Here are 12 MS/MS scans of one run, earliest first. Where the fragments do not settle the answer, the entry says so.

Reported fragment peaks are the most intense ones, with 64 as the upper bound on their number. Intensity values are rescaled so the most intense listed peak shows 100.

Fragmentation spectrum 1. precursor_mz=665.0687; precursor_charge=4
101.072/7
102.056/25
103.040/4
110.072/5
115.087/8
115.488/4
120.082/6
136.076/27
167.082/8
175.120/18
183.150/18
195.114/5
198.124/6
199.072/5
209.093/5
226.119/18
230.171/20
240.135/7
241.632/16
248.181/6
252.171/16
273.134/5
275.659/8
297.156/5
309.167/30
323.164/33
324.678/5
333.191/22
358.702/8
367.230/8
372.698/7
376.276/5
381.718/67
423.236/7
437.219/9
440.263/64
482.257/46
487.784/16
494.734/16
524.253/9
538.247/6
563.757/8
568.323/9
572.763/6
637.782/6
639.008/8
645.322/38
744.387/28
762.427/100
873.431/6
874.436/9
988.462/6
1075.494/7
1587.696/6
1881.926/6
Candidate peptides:
1) [TMT6plex]-HDYVEDSSEGGLS[Phospho]PLPPQPPAR (low, 55%)
2) [TMT6plex]-HDYVEDSS[Phospho]EGGLSPLPPQPPAR (low, 45%)
The site of the modification is ambiguous.
Source protein: Protein bassoon (Bsn, O88737); Residues: 827-848; Neutral mass: 2656.246 Da
Annotation for the first candidate: {"immonium Q": 101.072, "immonium E": 102.056, "immonium H": 110.072, "immonium Y": 136.076, "y1": 175.120, "PP internal": 195.114, "PQ-CO internal": 198.124, "PQ internal": 226.119, "intact tag": 230.171, "b2++": 241.632, "b3++": 323.164, "y6-NH3++": 324.678, "y6++": 333.191, "b1": 367.230, "b4++": 372.698, "y7++": 381.718, "y4-NH3": 423.236, "b5++": 437.219, "y4": 440.263, "b2": 482.257, "b6++": 494.734, "b7++": 538.247, "y5": 568.323, "b8-H2O++": 572.763, "b3": 645.322, "b4": 744.387, "y7": 762.427, "b5": 873.431, "b6": 988.462, "b7": 1075.494}

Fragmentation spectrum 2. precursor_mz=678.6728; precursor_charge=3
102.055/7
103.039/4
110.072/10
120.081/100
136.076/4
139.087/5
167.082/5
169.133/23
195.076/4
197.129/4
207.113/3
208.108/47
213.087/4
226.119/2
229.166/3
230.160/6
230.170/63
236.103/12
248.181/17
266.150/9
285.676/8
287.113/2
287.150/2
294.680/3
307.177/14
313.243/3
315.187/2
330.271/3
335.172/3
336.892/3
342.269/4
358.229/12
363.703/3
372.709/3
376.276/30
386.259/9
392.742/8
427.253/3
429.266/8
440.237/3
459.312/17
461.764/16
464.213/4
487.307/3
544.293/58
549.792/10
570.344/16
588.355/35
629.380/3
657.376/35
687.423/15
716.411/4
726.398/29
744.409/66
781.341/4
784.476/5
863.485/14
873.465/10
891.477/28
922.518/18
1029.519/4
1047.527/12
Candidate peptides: not identified
Neutral mass: 2032.997 Da

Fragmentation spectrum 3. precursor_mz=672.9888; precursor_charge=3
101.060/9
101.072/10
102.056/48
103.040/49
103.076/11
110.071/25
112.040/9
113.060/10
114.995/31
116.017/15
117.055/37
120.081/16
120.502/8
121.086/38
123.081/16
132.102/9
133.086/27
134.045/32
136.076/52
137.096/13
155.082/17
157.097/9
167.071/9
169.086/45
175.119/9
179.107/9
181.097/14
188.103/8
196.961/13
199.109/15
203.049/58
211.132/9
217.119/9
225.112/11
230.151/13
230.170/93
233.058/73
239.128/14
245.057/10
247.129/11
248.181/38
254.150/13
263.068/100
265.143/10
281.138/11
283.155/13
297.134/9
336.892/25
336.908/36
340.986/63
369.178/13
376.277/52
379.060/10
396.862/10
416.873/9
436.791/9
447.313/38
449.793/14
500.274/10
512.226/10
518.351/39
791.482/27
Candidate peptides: unidentified
Neutral mass: 2015.945 Da

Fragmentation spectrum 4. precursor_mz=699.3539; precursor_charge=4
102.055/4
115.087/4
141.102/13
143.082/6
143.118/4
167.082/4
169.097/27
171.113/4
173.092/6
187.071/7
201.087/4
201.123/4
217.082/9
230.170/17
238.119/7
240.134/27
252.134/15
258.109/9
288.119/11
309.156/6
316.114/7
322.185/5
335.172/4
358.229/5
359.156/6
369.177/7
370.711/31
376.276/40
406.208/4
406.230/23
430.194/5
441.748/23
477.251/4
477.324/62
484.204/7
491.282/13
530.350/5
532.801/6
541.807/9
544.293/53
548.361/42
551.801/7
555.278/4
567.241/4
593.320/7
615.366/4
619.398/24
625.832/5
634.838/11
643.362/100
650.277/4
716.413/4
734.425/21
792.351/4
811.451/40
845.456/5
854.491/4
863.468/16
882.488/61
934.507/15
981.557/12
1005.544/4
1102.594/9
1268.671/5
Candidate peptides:
1) [TMT6plex]-QADVPAAVTDAAATT[Phospho]PAAEDAATK[TMT6plex] (high, 90%)
2) [TMT6plex]-QADVPAAVTDAAAT[Phospho]TPAAEDAATK[TMT6plex] (very low, 5%)
The site of the modification is ambiguous.
Chemical formula: C110[13C]8H195N28[15N]2O45P; Source protein: Neuromodulin (Gap43, P06837); Residues: 158-181; Neutral mass: 2793.386 Da
Annotation for the first candidate: {"immonium E": 102.055, "AA-CO internal": 115.087, "PA-CO internal": 141.102, "AA internal": 143.082, "AV-CO internal": 143.118, "PA internal": 169.097, "AV internal": 171.113, "AT internal": 173.092, "AD internal": 187.071, "AE internal": 201.087, "VT internal": 201.123, "TD internal": 217.082, "intact tag": 230.170, "PAA internal": 240.134, "DAA internal": 258.109, "TDA internal": 288.119, "AED internal": 316.114, "b1": 358.229, "TDAA internal": 359.156, "PAAE internal": 369.177, "y1": 376.276, "y2": 477.324, "PAAED internal": 484.204, "y3-H2O": 530.350, "b3": 544.293, "y3": 548.361, "y9++": 551.801, "PAAVTD internal": 555.278, "y10-H3PO4++": 593.320, "a4": 615.366, "y4": 619.398, "b4": 643.362, "y5-H2O": 716.413, "y5": 734.425, "b6": 811.451, "y6-H2O": 845.456, "a7": 854.491, "y6": 863.468, "b7": 882.488, "y7": 934.507, "b8": 981.557, "y8": 1005.544, "y9": 1102.594, "b11": 1268.671}

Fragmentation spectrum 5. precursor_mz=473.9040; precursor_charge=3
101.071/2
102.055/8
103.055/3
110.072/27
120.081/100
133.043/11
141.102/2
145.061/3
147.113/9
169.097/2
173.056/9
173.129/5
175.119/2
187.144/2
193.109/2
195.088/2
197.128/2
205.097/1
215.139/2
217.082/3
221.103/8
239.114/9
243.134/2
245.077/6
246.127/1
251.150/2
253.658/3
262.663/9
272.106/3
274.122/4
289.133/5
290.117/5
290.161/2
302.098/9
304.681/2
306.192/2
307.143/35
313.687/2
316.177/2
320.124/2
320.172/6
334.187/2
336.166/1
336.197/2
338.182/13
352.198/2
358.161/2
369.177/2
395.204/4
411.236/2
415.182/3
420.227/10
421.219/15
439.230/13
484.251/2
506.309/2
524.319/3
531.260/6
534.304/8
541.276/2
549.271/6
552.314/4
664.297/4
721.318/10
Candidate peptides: no reliable match
Neutral mass: 1418.690 Da

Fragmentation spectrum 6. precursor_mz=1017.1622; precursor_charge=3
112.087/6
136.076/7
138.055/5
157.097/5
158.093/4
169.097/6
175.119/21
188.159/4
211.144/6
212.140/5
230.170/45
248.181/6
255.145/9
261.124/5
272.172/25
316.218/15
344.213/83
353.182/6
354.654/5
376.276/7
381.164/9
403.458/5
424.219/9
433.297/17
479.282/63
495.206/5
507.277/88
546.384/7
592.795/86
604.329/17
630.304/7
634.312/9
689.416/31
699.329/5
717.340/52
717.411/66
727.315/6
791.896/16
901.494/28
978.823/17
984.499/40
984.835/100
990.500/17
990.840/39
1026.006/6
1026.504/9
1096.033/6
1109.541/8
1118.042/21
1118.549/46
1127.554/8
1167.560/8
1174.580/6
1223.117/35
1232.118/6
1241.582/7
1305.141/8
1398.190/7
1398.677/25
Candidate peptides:
1) [TMT6plex]-NYPLPSPAATEGGSLT[Phospho]PVRDSPC[Carbamidomethyl]TPR (moderate, 75%)
2) [TMT6plex]-NYPLPSPAAT[Phospho]EGGSLTPVRDSPC[Carbamidomethyl]TPR (very low, 5%)
3) [TMT6plex]-NYPLPSPAATEGGS[Phospho]LTPVRDSPC[Carbamidomethyl]TPR (very low, 5%)
The site of the modification is ambiguous.
Source protein: Regulatory-associated protein of mTOR (Rptor, Q8K4Q0); Residues: 691-716; Neutral mass: 3048.465 Da
Annotation for the first candidate: {"immonium R-NH3": 112.087, "immonium Y": 136.076, "y1-NH3": 158.093, "PA internal": 169.097, "y1": 175.119, "PL internal": 211.144, "intact tag": 230.170, "y2-NH3": 255.145, "YP internal": 261.124, "y2": 272.172, "a1": 316.218, "b1": 344.213, "PSPA internal": 353.182, "PSPAA internal": 424.219, "a2": 479.282, "b2": 507.277, "y10++": 592.795, "b3": 604.329, "y5": 630.304, "y11-H3PO4++": 634.312, "a4": 689.416, "y6-H2O": 699.329, "y6": 717.340, "b4": 717.411, "b6": 901.494, "precursor-H3PO4+++": 984.499, "precursor-H3PO4+++ 13C": 984.835, "y20-H3PO4++": 1026.006, "y20-H3PO4++ 13C": 1026.504, "y22-H3PO4++": 1118.042, "y22-H3PO4++ 13C": 1118.549, "y10-NH3": 1167.560, "y23-H3PO4++": 1174.580, "y24-H3PO4++": 1223.117}

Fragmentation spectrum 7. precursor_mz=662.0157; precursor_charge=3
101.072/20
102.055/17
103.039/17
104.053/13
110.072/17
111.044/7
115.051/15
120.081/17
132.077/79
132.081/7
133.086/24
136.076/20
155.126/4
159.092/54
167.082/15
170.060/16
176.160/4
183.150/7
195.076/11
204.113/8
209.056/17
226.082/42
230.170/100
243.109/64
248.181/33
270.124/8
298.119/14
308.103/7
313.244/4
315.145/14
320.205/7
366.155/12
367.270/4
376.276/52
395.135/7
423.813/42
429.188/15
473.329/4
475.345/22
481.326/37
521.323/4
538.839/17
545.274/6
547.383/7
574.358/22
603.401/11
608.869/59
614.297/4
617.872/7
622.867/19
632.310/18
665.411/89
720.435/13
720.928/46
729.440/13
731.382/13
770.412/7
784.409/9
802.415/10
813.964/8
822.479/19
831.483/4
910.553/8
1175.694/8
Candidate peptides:
1) [TMT6plex]-SEGEM[Oxidation]DFLRSNPK[TMT6plex] (very low, 30%)
Neutral mass: 1983.025 Da
Annotation: {"immonium E": 102.055, "immonium M": 104.053, "immonium F": 120.081, "intact tag": 230.170, "y1": 376.276, "y2": 473.329, "b4-H2O": 614.297, "b4": 632.310}

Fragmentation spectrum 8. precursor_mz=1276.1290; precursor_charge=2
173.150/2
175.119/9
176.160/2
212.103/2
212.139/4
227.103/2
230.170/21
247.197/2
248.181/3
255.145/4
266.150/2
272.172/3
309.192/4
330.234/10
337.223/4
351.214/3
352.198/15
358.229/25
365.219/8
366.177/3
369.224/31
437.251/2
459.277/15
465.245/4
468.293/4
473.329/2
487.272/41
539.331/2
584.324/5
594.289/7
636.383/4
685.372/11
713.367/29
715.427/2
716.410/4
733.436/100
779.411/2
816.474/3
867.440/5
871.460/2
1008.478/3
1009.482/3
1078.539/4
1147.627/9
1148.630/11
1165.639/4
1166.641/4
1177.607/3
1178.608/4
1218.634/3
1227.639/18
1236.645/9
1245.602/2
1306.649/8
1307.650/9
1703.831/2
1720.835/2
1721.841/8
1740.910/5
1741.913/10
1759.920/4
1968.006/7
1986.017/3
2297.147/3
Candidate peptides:
1) [TMT6plex]-QEPEPGPNVEPSFT[Phospho]PPAVPPR (high, 95%)
Chemical formula: C109[13C]4H173N27[15N]O37P; Source protein: Microtubule-associated protein 1A (Map1a, Q9QYR6); Residues: 2018-2038; Neutral mass: 2550.243 Da
Annotation: {"y1": 175.119, "PN internal": 212.103, "EP internal": 227.103, "intact tag": 230.170, "y2-NH3": 255.145, "PPA internal": 266.150, "y2": 272.172, "a1": 330.234, "y3-H2O": 351.214, "y3-NH3": 352.198, "b1": 358.229, "PPAV internal": 365.219, "PGPN internal": 366.177, "y3": 369.224, "a2": 459.277, "PGPNV internal": 465.245, "y4": 468.293, "b2": 487.272, "y5": 539.331, "b3": 584.324, "PGPNVE internal": 594.289, "y6": 636.383, "a4": 685.372, "b4": 713.367, "y7-NH3": 716.410, "y7": 733.436, "y8-H3PO4": 816.474, "b6": 867.440, "b8": 1078.539, "y11-H3PO4": 1147.627, "y11-H3PO4 13C": 1148.630, "b9": 1177.607, "b9 13C": 1178.608, "y11": 1245.602, "b10": 1306.649, "b10 13C": 1307.650, "b14-H3PO4": 1720.835, "y17-H3PO4": 1740.910}

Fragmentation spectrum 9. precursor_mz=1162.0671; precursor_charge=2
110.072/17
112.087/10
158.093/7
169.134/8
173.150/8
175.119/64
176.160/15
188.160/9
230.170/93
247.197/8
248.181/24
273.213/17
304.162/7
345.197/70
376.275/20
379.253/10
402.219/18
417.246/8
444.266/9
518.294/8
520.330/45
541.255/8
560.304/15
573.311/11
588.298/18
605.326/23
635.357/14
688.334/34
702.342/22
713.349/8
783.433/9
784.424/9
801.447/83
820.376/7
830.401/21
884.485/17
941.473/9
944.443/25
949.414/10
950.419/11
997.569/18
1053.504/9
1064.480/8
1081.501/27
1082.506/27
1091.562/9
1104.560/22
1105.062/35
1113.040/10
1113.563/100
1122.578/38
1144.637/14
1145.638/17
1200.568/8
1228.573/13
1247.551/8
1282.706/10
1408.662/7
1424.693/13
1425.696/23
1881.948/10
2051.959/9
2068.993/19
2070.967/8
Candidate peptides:
1) [TMT6plex]-DGWNQNHFIT[Phospho]PVSTLER (very high, 99%)
Chemical formula: C97[13C]4H153N27[15N]O33P; Source protein: Plakophilin-4 (Pkp4, Q68FH0); Residues: 1003-1019; Neutral mass: 2322.120 Da
Annotation: {"immonium H": 110.072, "immonium R-NH3": 112.087, "y1-NH3": 158.093, "y1": 175.119, "intact tag": 230.170, "y2": 304.162, "b1": 345.197, "b2": 402.219, "y3": 417.246, "y4": 518.294, "a3": 560.304, "b3": 588.298, "y5": 605.326, "b4": 702.342, "y7-H2O": 783.433, "y7-NH3": 784.424, "y7": 801.447, "b5": 830.401, "y8-H3PO4": 884.485, "b6": 944.443, "y9-H3PO4": 997.569, "a7": 1053.504, "b7-NH3": 1064.480, "b7": 1081.501, "b7 13C": 1082.506, "y10-H3PO4": 1144.637, "y10-H3PO4 13C": 1145.638, "a8": 1200.568, "b8": 1228.573, "b10-H3PO4": 1424.693}

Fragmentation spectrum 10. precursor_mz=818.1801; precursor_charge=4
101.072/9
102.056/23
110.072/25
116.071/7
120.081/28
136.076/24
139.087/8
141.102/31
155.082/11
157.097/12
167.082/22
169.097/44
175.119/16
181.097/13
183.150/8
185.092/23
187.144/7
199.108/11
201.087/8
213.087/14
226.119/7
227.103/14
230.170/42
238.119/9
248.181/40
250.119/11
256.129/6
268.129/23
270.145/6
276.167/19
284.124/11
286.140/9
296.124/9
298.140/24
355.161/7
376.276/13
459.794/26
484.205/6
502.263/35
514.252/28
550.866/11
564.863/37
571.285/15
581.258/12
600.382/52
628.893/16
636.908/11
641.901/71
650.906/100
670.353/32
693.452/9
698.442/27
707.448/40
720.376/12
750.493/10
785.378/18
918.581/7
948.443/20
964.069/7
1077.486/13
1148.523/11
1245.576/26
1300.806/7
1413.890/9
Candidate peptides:
1) [TMT6plex]-YK[TMT6plex]PAPLATLPSTLDPAEYDVS[Phospho]PETR (very high, 99%)
Chemical formula: C139[13C]8H232N31[15N]2O48P; Source protein: NADH dehydrogenase [ubiquinone] 1 beta subcomplex subunit 4 (Ndufb4, Q9CQC7); Residues: 6-30; Neutral mass: 3268.691 Da
Annotation: {"immonium E": 102.056, "immonium Y": 136.076, "PA-CO internal": 141.102, "PS-CO internal": 157.097, "PS-H2O internal": 167.082, "PA internal": 169.097, "y1": 175.119, "PS internal": 185.092, "PE-CO internal": 199.108, "AE internal": 201.087, "DP internal": 213.087, "PE internal": 227.103, "intact tag": 230.170, "PST-H2O internal": 268.129, "y2": 276.167, "DPA internal": 284.124, "PST internal": 286.140, "PAE internal": 298.140, "b4++": 459.794, "y4": 502.263, "PSTLD internal": 514.252, "b6++": 564.863, "y5-H3PO4": 571.285, "b7++": 600.382, "b8-H2O++": 641.901, "b8++": 650.906, "y6-H3PO4": 670.353, "b9-H2O++": 698.442, "b9++": 707.448, "b2": 750.493, "y7-H3PO4": 785.378, "b4": 918.581, "y8-H3PO4": 948.443, "b14++": 964.069, "y9-H3PO4": 1077.486, "y10-H3PO4": 1148.523, "y11-H3PO4": 1245.576, "b8": 1300.806, "b9": 1413.890}

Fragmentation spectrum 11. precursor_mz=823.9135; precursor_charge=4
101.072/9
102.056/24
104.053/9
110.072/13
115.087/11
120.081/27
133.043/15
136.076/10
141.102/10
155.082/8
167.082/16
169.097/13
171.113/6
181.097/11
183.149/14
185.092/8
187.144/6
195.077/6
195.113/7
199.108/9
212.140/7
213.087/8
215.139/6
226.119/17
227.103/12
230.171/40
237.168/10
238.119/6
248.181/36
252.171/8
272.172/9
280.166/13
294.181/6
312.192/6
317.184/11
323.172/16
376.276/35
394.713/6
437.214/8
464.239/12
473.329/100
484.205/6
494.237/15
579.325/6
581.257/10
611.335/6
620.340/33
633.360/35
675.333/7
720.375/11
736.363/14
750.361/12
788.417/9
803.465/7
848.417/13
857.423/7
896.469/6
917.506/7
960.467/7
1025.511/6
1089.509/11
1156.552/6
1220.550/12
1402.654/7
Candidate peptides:
1) [TMT6plex]-SM[Oxidation]PNLGDEMLS[Phospho]PITLEPPQNGLC[Carbamidomethyl]PK[TMT6plex] (very high, 98%)
Chemical formula: C133[13C]8H233N32[15N]2O47PS3; Source protein: Sorbin and SH3 domain-containing protein 2 (Sorbs2, Q3UTJ2); Residues: 602-626; Neutral mass: 3291.625 Da
Annotation: {"immonium Q": 101.072, "immonium E": 102.056, "immonium M": 104.053, "immonium C(cam)": 133.043, "intact tag": 230.171, "y2++": 237.168, "PIT-H2O internal": 294.181, "PIT internal": 312.192, "y3++": 317.184, "PPQ internal": 323.172, "y1": 376.276, "PPQN internal": 437.214, "b2": 464.239, "y2": 473.329, "PPQNG internal": 494.237, "b4-CH4SO": 611.335, "y9++": 620.340, "y3": 633.360, "b4": 675.333, "b5": 788.417, "y5": 803.465, "b7-CH4SO": 896.469, "y6": 917.506, "b7": 960.467, "b8-CH4SO": 1025.511, "b8": 1089.509, "b9-CH4SO": 1156.552, "b9": 1220.550, "b11-H3PO4": 1402.654}

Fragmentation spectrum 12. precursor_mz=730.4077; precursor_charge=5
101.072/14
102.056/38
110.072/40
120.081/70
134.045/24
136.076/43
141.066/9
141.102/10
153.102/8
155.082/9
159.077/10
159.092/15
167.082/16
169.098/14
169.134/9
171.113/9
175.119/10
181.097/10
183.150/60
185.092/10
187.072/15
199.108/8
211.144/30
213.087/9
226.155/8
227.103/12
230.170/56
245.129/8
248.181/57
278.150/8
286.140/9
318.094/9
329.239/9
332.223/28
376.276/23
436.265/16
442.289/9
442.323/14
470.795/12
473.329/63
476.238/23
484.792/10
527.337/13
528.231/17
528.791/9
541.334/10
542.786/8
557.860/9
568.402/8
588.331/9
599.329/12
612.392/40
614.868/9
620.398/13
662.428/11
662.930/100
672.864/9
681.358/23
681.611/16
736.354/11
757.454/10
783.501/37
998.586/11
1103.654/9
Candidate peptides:
1) [TMT6plex]-VIST[Phospho]PPT[Phospho]PIFPISDDIGAIPIK[TMT6plex]HFPK[TMT6plex] (moderate, 70%)
2) [TMT6plex]-VIS[Phospho]TPPT[Phospho]PIFPISDDIGAIPIK[TMT6plex]HFPK[TMT6plex] (very low, 15%)
The site of the modification is ambiguous.
Source protein: Receptor-type tyrosine-protein phosphatase zeta (Ptprz1, B9EKR1); Residues: 1678-1703; Neutral mass: 3647.002 Da
Annotation for the first candidate: {"immonium H": 110.072, "immonium F": 120.081, "intact tag": 230.170, "DIG internal": 286.140, "SDD internal": 318.094, "b1": 329.239, "y1": 376.276, "y7+++": 442.289, "b2": 442.323, "y2": 473.329, "PISDD internal": 528.231, "y5++": 557.860, "PIK[TMT6plex] internal": 568.402, "b4-H3PO4": 612.392, "y3": 620.398, "y7++": 662.930, "y4": 757.454, "y10++": 783.501, "y14++": 998.586, "y16++": 1103.654}

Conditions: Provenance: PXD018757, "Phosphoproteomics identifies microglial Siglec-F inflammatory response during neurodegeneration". The specimen is from Mus musculus. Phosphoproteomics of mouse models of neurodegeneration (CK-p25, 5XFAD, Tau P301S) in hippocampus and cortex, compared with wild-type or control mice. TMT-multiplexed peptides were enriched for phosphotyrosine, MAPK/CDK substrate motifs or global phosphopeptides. Sample details: method: TMT labelled, phosphopeptide enrichment, LC-MS/MS. Cleavage enzyme: trypsin. Fragmentation was done with HCD.